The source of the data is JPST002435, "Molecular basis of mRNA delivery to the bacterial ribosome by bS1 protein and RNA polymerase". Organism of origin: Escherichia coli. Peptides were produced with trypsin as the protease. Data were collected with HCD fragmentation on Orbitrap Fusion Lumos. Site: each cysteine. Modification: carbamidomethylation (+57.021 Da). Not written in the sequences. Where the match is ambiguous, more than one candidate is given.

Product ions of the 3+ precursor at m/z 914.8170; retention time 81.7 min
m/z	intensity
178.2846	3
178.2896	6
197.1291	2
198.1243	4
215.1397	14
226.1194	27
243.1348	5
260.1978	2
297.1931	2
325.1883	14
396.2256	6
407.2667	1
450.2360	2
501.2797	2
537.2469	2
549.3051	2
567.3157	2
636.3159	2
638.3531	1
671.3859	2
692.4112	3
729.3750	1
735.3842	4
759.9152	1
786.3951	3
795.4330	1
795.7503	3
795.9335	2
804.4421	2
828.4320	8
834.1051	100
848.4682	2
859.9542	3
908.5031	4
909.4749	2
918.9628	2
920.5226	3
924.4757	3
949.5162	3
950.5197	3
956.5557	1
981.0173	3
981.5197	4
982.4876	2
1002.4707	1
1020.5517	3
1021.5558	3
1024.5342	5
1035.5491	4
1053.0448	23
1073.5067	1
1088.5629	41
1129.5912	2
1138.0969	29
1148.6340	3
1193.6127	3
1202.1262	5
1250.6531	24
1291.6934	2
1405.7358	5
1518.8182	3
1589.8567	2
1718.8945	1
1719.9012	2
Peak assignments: 260.20 (y2 +LK); 407.27 (y3 +F); 692.41 (y5 +RE); 920.52 (y7 +LD); 1035.55 (y8 +D); 1148.63 (y9 +L); 1291.69 (y10 +E[Methyl]); 1405.74 (y11 +N); 1518.82 (y12 +L); 759.92 (y12^2); 1589.86 (y13 +A); 795.43 (y13^2); 1718.89 (y14 +E); 859.95 (y14^2); 924.48 (y15^2 +E); 981.02 (y16^2 +L); 1053.04 (y18^2 +GS); 1088.56 (y19^2 +A); 1138.10 (y20^2 +V); 1202.13 (y21^2 +Q); 1250.65 (y22^2 +P); 834.11 (y22^3); 243.13 (b2 +EI); 567.32 (b5 +PQV); 638.35 (b6 +A); 1024.53 (b10); 1129.59 (y20-NH3^2); 1193.61 (y21-NH3^2); 450.24 (b4-H2O); 549.31 (b5-H2O); 215.14 (a2); 198.12 (int. PQ-CO); 226.12 (int. PQ); 325.19 (int. PQV); 396.23 (int. PQVA); 795.93 (y13^2 13C); 981.52 (y16^2 13C); 1719.90 (y14 13C)
Sequence: EIPQVAGSLEEALNE[Methyl]LDLDREFLK [90%]
Mods: methylation on E15; Chemical formula: C121H196N30O42; Precursor error: +6.1 ppm; Matched intensity: 84%; Cleavages seen: 18 of 23; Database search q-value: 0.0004; Protein: Glutamine synthetase (glnA, P0A9C7); Organism: Escherichia coli; Neutral mass: 2741.429 Da; Residues the ladder does not order: E1-I2, G7-S8, L18-D19, R20-E21, L23-K24